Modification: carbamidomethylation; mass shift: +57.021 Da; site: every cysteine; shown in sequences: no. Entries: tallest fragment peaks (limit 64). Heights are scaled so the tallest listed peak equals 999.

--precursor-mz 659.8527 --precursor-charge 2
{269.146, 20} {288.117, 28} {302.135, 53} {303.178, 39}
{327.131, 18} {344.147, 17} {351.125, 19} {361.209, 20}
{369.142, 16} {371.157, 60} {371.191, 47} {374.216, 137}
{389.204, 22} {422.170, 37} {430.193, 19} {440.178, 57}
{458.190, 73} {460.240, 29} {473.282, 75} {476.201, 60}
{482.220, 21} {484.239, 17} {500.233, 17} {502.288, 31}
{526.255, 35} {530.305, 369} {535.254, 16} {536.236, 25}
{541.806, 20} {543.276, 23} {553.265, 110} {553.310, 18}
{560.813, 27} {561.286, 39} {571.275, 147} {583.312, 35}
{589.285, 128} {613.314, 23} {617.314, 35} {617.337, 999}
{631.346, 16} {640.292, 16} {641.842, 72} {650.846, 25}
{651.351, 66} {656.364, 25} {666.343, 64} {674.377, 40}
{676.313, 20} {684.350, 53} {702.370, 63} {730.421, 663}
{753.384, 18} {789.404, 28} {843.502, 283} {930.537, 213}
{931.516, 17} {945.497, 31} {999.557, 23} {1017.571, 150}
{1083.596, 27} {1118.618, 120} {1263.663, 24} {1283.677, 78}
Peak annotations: 617.337 = y(6), 730.421 = y(7), 530.305 = y(5), 843.502 = y(8), 930.537 = y(9), 1017.571 = y(10), 571.275 = b(6)-H2O, 374.216 = y(3), 589.285 = b(6), 1118.618 = y(11), 473.282 = y(4), 458.190 = b(5)-H2O, 702.370 = b(7), 371.157 = b(4)-H2O, 476.201 = b(5), 302.135 = b(3), 684.350 = b(7)-H2O, 674.377 = a(7), 303.178 = y(2), 561.286 = a(6), 945.497 = b(10), 789.404 = b(8), 650.846 = precursor-H2O++, 999.557 = y(10)-H2O, 389.204 = int(TSSL)
Possible identities:
* AETSSLISGVAQR (near certain, 99%)
Mods: none; Calculated monoisotopic mass: 1317.6888 Da; Precursor error: +1.5 ppm; Bonds covered: 10 of 12; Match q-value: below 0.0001; Taxon: Brucella abortus; Order not shown by the fragments: A1-E2, Q12-R13

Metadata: Sample from Brucella abortus. Sample details: material: cell lysate; extract: Strep-tag affinity pull-down of MpcA (MagStrep XT beads). Digest: trypsin. Spectra were acquired on timsTOF Pro.